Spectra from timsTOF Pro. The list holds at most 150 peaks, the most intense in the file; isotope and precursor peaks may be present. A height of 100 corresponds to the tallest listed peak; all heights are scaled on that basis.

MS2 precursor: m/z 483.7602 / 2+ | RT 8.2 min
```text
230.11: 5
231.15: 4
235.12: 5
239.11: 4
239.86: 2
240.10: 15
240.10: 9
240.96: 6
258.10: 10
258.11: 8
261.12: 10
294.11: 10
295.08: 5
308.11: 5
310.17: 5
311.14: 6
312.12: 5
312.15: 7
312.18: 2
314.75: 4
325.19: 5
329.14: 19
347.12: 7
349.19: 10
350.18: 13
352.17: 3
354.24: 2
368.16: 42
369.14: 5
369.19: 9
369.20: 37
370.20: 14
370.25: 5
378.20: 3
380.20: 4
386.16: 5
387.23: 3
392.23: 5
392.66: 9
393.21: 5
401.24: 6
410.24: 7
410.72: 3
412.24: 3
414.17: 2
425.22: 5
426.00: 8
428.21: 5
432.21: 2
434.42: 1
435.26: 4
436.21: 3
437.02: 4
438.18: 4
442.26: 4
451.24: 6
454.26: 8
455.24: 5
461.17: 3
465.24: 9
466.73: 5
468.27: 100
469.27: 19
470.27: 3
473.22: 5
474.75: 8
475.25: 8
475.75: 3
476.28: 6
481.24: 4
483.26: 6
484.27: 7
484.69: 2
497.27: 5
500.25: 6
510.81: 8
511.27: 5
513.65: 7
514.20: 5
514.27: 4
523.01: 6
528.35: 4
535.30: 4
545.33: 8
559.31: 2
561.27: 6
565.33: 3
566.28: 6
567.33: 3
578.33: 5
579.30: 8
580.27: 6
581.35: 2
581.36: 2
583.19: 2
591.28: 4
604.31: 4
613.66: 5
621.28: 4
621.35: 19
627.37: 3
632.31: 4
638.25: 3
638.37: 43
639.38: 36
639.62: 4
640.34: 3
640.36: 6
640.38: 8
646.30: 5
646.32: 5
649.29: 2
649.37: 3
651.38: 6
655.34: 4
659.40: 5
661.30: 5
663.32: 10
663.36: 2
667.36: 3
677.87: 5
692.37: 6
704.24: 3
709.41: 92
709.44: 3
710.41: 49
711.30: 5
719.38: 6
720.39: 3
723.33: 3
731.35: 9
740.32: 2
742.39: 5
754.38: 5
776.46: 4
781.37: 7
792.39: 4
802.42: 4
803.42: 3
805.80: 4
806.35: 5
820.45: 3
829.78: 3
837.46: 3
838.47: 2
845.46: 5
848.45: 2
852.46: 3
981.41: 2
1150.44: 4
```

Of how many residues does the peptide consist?
Residue count: 9.

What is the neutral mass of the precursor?
965.506 Da, the result of (m/z minus 1.00728) times 2.

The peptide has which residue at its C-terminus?
Arginine, written R.

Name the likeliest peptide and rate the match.
1) EQAGIVGHR | 99%

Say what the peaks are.
a2 230.11
b2-H2O 240.10
b2 258.10
b3-H2O 311.14
b3-NH3 312.12
y2 312.18
b3 329.14
y3-NH3 352.17
b4-H2O 368.16
b4-NH3 369.14
y3 369.20
y3 13C 370.20
b4 386.16
y8-NH3 2+ 410.72
y4-NH3 451.24
y4 468.27
y4 13C 469.27
y4 13C2 470.27
precursor-H2O 2+ 474.75
precursor-NH3 2+ 475.25
precursor-NH3 2+ 13C 475.75
b5-H2O 481.24
y5 581.35
y6-NH3 621.35
y6 638.37
y6 13C 639.38
b7 655.34
y7-NH3 692.37
y7 709.41
y7 13C 710.41
b8 792.39
y8-NH3 820.45
y8 837.46